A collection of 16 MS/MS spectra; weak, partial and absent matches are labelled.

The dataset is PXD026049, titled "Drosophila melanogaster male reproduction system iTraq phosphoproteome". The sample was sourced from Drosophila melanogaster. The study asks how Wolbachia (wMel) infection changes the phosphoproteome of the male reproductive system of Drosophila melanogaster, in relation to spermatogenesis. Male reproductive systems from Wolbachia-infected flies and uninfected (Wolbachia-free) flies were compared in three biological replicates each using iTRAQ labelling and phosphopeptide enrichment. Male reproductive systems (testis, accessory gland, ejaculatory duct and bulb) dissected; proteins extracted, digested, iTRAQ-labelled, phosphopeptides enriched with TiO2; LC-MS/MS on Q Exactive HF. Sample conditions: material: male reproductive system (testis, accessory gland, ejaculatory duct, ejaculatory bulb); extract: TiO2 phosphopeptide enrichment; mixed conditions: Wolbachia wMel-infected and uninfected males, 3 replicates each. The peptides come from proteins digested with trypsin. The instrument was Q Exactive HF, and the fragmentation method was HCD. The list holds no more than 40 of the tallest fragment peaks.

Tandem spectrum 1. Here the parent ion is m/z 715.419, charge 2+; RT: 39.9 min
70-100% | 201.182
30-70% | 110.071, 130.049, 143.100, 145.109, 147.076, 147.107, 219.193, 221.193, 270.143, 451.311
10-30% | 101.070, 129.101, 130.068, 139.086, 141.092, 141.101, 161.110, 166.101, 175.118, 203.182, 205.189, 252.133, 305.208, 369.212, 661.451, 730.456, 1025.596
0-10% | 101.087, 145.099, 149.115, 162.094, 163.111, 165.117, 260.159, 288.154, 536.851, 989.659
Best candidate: no peptide assigned

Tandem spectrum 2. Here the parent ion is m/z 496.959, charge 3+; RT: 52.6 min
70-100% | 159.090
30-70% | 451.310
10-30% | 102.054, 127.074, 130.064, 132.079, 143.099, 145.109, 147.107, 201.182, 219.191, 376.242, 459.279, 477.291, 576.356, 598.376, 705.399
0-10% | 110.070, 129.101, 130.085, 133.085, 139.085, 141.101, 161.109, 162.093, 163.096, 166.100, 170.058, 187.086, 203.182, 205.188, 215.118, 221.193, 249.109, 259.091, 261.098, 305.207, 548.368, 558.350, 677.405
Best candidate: [iTRAQ8plex]-ATVEWFK[iTRAQ8plex]
ID confidence: 90%
Peak labels: 451.310 y1 | 598.376 y2 | 376.242 b1 | 477.291 b2 | 576.356 b3 | 705.399 b4 | 459.279 b2-H2O | 558.350 b3-H2O | 677.405 a4 | 102.054 immonium E | 159.090 immonium W | 305.207 intact tag

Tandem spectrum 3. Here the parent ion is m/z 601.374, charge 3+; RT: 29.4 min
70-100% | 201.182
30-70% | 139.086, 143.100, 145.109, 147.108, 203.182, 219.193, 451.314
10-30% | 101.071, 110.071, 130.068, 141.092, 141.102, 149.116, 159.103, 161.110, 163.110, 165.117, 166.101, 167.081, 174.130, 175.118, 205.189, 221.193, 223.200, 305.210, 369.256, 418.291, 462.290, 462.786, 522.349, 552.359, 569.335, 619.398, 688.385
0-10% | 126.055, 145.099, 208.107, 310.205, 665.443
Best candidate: [iTRAQ8plex]-K[iTRAQ8plex]ADVDLTK[iTRAQ8plex]
ID confidence: 80%
Peak labels: 451.314 y1 | 552.359 y2 | 665.443 y3 | 369.256 b1^2 | 462.290 b3^2 | 569.335 b5^2 | 305.210 intact tag

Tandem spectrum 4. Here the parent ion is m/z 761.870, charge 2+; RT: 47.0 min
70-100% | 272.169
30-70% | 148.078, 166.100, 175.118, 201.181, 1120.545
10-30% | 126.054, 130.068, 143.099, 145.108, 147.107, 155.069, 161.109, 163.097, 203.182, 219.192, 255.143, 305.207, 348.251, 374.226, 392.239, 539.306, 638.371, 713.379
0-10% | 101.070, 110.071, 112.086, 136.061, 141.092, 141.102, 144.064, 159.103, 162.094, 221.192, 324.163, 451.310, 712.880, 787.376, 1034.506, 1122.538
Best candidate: [iTRAQ8plex]-SFVFNAGGS[Phospho]PR
ID confidence: 70%
Peak labels: 175.118 y1 | 272.169 y2 | 392.239 b1 | 539.306 b2 | 638.371 b3 | 255.143 y2-NH3 | 787.376 y8-H3PO4 | 712.880 precursor-H3PO4^2 | 112.086 immonium R-NH3 | 305.207 intact tag

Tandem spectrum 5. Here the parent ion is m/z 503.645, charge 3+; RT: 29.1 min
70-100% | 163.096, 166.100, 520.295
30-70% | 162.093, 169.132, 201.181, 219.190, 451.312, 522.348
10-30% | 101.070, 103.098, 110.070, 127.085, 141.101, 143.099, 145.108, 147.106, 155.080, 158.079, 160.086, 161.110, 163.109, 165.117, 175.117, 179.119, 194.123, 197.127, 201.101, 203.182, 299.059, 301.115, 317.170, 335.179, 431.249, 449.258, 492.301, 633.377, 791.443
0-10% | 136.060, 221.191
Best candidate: [iTRAQ8plex]-GSAITGPVAK[iTRAQ8plex]
ID confidence: 90%
Peak labels: 451.312 y1 | 522.348 y2 | 449.258 b2 | 520.295 b3 | 633.377 b4 | 791.443 b6 | 431.249 b2-H2O | 492.301 a3

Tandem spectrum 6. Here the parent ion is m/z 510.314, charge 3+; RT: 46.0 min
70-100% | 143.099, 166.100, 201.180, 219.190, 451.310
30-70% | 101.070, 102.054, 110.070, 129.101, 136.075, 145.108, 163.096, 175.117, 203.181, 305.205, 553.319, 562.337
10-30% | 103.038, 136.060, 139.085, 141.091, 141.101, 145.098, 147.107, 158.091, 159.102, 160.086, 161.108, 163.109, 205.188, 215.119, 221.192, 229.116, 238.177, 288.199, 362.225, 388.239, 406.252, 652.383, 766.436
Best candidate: [iTRAQ8plex]-TFVNALQK[iTRAQ8plex]
ID confidence: 40%
Close rivals: [iTRAQ8plex]-PLASAANRRLR (confidence 5%)
Peak labels under the best match: 451.310 y1 | 562.337 y7^2 | 553.319 b2 | 766.436 b4 | 101.070 immonium Q

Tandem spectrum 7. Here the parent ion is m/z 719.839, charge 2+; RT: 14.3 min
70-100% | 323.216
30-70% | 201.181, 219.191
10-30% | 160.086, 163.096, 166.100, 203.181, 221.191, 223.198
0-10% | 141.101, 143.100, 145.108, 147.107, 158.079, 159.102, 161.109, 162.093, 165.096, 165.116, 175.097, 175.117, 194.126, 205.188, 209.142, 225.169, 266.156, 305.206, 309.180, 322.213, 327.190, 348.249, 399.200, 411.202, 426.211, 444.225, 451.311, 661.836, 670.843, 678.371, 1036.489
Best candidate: [iTRAQ8plex]-S[Phospho]SSDTTITSR
ID confidence: 20%
Close rivals: [iTRAQ8plex]-SSS[Phospho]DTTITSR (confidence 10%); [iTRAQ8plex]-SS[Phospho]SDTTITSR (confidence 5%)
Peak labels under the best match: 175.117 y1 | 678.371 y6 | 444.225 a1 | 670.843 precursor-H3PO4^2

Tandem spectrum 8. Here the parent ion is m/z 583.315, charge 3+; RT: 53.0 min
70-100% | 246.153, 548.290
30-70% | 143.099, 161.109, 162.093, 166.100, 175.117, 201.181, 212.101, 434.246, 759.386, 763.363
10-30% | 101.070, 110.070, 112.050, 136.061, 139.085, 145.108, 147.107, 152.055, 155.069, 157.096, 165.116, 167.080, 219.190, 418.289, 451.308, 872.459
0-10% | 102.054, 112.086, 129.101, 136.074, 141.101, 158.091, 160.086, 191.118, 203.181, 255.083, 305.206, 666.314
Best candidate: [iTRAQ8plex]-ENPNLIPSAFDAR
ID confidence: 90%
Peak labels: 175.117 y1 | 246.153 y2 | 666.314 y6 | 763.363 y7 | 434.246 b1 | 548.290 b2 | 759.386 b4 | 158.091 y1-NH3 | 102.054 immonium E | 112.086 immonium R-NH3

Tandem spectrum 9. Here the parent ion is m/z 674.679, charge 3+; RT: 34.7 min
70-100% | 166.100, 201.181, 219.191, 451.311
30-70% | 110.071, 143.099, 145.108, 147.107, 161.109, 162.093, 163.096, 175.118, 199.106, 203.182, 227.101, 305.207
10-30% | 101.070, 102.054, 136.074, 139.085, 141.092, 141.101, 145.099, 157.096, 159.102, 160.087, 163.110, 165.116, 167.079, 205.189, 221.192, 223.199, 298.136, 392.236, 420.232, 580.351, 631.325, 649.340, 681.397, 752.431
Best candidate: [iTRAQ8plex]-SSST[Phospho]PSLPEATEK[iTRAQ8plex]
ID confidence: 25%
Close rivals: [iTRAQ8plex]-SSS[Phospho]TPSLPEATEK[iTRAQ8plex] (confidence 20%); [iTRAQ8plex]-SS[Phospho]STPSLPEATEK[iTRAQ8plex] (confidence 5%)
Peak labels under the best match: 451.311 y1 | 580.351 y2 | 681.397 y3 | 752.431 y4 | 649.340 b4-H3PO4 | 102.054 immonium E

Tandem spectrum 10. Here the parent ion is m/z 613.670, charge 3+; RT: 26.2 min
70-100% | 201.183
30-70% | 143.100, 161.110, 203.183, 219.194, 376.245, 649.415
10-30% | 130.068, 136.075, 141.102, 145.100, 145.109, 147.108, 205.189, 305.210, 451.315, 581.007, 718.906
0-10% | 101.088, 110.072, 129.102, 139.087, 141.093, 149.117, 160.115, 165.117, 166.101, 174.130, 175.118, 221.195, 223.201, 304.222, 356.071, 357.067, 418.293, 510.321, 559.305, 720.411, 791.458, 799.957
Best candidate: [iTRAQ8plex]-ANSLTY[Phospho]RPTK[iTRAQ8plex]
ID confidence: 30%
Close rivals: [iTRAQ8plex]-ANS[Phospho]LTYRPTK[iTRAQ8plex] (confidence 15%)
Peak labels under the best match: 451.315 y1 | 649.415 y3 | 376.245 b1 | 791.458 b5 | 559.305 b3-H2O | 581.007 precursor-H3PO4^3 | 136.075 immonium Y | 305.210 intact tag

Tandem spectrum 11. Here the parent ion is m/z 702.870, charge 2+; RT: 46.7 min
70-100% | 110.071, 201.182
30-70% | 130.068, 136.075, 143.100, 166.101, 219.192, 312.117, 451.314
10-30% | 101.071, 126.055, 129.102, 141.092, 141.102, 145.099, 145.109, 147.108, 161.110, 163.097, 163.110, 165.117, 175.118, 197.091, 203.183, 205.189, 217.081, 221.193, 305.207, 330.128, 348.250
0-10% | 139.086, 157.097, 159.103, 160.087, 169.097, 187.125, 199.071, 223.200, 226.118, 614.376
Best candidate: [Acetyl]-ATDVQSFYK[iTRAQ8plex]
ID confidence: 30%
Peak labels: 451.314 y1 | 614.376 y2 | 330.128 b3 | 197.091 b2-H2O | 312.117 b3-H2O | 101.071 immonium Q | 136.075 immonium Y

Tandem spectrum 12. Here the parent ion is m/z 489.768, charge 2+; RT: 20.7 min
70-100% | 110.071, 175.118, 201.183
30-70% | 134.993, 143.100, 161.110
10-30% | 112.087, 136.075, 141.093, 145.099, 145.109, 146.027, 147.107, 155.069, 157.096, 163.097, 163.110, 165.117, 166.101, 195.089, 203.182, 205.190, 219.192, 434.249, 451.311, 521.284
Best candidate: no reliable match

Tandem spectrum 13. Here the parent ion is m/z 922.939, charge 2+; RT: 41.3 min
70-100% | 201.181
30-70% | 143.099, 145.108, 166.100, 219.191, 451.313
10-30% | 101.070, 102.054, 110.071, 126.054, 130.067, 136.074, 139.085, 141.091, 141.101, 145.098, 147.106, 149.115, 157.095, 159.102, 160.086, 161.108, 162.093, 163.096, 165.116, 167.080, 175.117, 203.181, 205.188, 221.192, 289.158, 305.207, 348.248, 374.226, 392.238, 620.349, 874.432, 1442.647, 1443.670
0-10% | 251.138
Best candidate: not identified

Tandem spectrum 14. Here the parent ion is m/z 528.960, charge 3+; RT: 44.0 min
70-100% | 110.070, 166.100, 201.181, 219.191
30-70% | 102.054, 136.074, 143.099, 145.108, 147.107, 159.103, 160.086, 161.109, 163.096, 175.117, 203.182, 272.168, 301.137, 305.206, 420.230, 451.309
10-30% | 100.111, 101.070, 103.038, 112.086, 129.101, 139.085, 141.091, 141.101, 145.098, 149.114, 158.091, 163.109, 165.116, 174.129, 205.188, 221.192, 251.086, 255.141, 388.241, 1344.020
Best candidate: unknown

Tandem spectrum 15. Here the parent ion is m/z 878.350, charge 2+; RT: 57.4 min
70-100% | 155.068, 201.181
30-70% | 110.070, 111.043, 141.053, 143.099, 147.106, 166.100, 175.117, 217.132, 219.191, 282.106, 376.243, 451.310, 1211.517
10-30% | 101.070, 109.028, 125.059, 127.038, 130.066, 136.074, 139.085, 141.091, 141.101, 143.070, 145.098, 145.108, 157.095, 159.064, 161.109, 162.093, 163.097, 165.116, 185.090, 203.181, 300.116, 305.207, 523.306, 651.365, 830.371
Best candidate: no peptide assigned

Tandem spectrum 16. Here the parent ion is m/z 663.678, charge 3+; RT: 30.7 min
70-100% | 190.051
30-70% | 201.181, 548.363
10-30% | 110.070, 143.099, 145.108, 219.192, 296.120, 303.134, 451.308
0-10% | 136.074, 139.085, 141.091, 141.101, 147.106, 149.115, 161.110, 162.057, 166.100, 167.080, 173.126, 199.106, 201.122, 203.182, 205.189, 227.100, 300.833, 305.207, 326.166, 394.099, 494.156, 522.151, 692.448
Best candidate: [Acetyl]-M[Oxidation]LSPES[Phospho]PEK[iTRAQ8plex]PK[iTRAQ8plex]
ID confidence: 70%
Close rivals: [Acetyl]-M[Oxidation]LS[Phospho]PESPEK[iTRAQ8plex]PK[iTRAQ8plex] (confidence 20%)
Peak labels under the best match: 548.363 y2 | 190.051 b1 | 303.134 b2 | 162.057 a1 | 201.122 int(LS) | 394.099 int(PES[Phospho])